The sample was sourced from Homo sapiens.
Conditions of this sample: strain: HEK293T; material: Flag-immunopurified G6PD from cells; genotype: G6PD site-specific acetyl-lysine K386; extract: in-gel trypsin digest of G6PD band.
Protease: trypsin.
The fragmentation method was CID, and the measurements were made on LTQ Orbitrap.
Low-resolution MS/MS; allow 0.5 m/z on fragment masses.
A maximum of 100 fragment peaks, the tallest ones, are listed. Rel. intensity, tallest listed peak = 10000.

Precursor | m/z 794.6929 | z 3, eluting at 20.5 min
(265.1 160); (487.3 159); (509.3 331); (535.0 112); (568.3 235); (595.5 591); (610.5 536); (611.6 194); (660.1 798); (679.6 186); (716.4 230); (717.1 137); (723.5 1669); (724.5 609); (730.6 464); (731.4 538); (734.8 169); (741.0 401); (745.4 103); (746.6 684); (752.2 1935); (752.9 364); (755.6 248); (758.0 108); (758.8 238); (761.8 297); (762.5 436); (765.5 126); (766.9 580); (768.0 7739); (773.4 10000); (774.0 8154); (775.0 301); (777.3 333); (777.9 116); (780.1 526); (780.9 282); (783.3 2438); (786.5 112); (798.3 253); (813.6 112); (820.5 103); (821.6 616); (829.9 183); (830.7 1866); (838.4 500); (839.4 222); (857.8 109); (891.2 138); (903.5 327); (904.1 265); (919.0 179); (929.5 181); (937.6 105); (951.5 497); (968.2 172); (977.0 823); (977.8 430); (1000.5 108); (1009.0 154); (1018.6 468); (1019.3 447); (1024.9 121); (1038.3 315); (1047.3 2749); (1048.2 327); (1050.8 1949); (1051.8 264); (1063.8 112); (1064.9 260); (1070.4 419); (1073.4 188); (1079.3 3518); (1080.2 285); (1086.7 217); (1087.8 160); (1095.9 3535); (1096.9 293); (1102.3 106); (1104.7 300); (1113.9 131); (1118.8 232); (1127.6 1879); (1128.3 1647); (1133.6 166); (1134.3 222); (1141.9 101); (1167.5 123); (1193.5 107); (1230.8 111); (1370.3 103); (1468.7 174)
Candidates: {"KPGM[+15.9949]FFNPEESELDLTYGNR with a sodium ion in place of a proton (+21.982 Da); the site is not settled": "85%"}
Protein: Glucose-6-phosphate 1-dehydrogenase (G6PD, P11413) | Protein positions: 408-427 | Species: Homo sapiens | Neutral mass: 2381.057 Da
Peaks accounted for: b19-H2O++ or b19-NH3++ at 1095.9 | y18++ at 1079.3 | b18++ or b9-NH3+ at 1047.3 | y17++ at 1050.8 | y19++ at 1127.6 | b14++ at 830.7 | y6+ at 723.5 | y16++ at 977.0 | y11++ at 660.1 | y10++ at 595.5 | y5+ at 610.5 | y8+ at 951.5 | b17++ at 1019.3 | y4+ at 509.3 | y15++ at 903.5 | b19++ at 1104.7 | b12++ at 716.4 | y5+ isotope at 611.6